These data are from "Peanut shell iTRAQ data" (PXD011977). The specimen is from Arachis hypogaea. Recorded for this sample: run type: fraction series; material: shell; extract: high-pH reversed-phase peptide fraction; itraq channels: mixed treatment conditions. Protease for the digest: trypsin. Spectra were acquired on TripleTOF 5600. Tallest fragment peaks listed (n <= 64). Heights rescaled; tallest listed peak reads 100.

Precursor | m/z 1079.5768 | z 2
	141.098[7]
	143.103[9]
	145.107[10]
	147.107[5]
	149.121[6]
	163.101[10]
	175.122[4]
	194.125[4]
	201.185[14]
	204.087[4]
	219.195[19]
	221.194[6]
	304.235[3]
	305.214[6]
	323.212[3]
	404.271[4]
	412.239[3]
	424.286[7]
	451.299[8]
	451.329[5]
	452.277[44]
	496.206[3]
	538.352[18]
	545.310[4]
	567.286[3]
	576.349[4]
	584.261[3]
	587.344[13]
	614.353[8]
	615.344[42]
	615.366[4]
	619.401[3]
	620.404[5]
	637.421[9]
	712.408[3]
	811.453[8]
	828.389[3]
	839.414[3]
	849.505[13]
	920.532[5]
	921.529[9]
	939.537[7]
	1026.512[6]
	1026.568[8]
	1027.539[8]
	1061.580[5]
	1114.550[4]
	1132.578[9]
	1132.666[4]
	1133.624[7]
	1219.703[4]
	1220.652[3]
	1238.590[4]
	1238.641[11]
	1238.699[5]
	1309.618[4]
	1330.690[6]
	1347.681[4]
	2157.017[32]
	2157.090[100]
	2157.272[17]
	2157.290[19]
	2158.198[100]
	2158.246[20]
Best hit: (itraq8)-FYPVQSPDAPDVSK(itraq8) - 99%
Elemental formula: C85[13C]14H152N22[15N]2O29
Calculated mass: 2157.1567 Da
Error: -8.2 ppm
Share of listed intensity explained: 47%
Cleavages seen: 11 of 13
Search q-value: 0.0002
Ion assignments:
305.21  intact tag
424.29  a1+
451.33  y1+
452.28  b1+
496.21  int. PDAPD
538.35  y2+
587.34  a2+
615.34  b2+
619.40  y3-H2O+
620.40  y3-NH3+
637.42  y3+
712.41  b3+
811.45  b4+
849.51  y5+
920.53  y6+
921.53  b5-H2O+
939.54  b5+
1026.57  b6+
1132.58  y8+
1220.65  b8-H2O+
1238.64  b8+
1330.69  y10-NH3+
1347.68  y10+
2158.20  parent+